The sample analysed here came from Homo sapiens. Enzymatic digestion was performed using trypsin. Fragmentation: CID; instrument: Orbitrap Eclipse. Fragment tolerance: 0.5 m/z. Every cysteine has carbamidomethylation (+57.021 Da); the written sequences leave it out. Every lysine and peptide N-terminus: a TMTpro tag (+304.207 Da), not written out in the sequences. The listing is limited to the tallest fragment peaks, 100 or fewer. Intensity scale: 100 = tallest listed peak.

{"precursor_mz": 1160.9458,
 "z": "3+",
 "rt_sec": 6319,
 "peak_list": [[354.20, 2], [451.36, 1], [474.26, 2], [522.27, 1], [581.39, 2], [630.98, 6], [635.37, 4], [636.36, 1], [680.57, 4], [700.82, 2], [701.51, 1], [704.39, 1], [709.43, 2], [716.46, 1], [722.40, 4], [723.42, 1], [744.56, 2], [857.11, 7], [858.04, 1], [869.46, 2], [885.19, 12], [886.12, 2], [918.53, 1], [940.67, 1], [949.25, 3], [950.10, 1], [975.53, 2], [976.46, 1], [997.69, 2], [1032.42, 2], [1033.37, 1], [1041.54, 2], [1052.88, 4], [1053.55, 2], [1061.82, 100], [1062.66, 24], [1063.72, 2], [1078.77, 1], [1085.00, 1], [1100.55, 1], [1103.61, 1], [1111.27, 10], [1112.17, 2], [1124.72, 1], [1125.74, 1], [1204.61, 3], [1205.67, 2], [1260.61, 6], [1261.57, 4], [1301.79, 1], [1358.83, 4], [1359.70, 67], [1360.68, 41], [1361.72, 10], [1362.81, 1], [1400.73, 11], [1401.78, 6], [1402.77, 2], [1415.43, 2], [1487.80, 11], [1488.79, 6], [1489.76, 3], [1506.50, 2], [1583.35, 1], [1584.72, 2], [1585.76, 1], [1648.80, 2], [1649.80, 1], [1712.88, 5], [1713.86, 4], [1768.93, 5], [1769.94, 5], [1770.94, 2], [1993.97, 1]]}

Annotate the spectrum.
975.53 (y8), 1204.61 (y10), 1400.73 (y12), 1487.80 (y13), 744.56 (y13²⁺), 1768.93 (y16), 885.19 (y16²⁺), 949.25 (y17²⁺), 1061.82 (y19²⁺), 1111.27 (y20²⁺), 709.43 (b3), 869.46 (b4), 581.39 (b6²⁺), 1260.61 (b7), 630.98 (b7²⁺), 1359.70 (b8), 1584.72 (b10), 1712.88 (b11), 857.11 (b11²⁺), 997.69 (b14²⁺), 976.46 (y8 M+1), 1205.67 (y10 M+1), 1261.57 (b7 M+1), 1360.68 (b8 M+1), 1401.78 (y12 M+1), 1488.79 (y13 M+1), 1585.76 (b10 M+1), 1713.86 (b11 M+1), 1769.94 (y16 M+1)

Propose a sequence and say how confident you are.
QLYCYEVVPQQPALSPVTQCVLESVLR
Certainty: 99%
Alternative assignments: none

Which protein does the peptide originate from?
Coronin-7 (CORO7, P57737), residues 284 to 310.